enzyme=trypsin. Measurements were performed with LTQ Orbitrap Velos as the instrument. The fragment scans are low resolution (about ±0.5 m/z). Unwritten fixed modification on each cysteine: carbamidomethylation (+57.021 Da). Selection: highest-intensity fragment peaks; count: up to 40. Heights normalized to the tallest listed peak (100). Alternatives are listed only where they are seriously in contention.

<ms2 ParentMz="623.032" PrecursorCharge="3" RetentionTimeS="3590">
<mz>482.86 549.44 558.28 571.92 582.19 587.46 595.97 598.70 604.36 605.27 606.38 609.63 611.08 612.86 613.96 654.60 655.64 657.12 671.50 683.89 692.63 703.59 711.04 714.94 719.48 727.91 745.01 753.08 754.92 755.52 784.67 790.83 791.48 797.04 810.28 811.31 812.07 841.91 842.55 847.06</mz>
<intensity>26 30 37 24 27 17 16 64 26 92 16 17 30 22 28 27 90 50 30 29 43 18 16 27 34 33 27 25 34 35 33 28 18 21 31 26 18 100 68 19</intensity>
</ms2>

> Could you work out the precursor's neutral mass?
1866.074 Da, i.e. (m/z − 1.00728) × 3.

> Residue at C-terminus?
R (arginine).

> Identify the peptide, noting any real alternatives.
ALDIAAGITRDVLQALAR (99%)

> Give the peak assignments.
y16++ = 841.91; b13++ = 655.64; b12++ = 598.70; y12++ = 657.12; y13++ = 692.63; y5 = 558.28; b15++ = 754.92; b14++ = 719.48; y14++ = 727.91; y15++ = 784.67; y6 = 671.50; b11++ = 549.44; y10++ = 571.92; b17++ = 847.06

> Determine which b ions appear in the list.
b11, b12, b13, b14, b15 and b17.

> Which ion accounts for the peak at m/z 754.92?
At m/z 754.92: b15++, corresponding to the first 15 residues (ALDIAAGITRDVLQA), charge 2+.

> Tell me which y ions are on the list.
y5, y6, y10, y12, y13, y14, y15 and y16.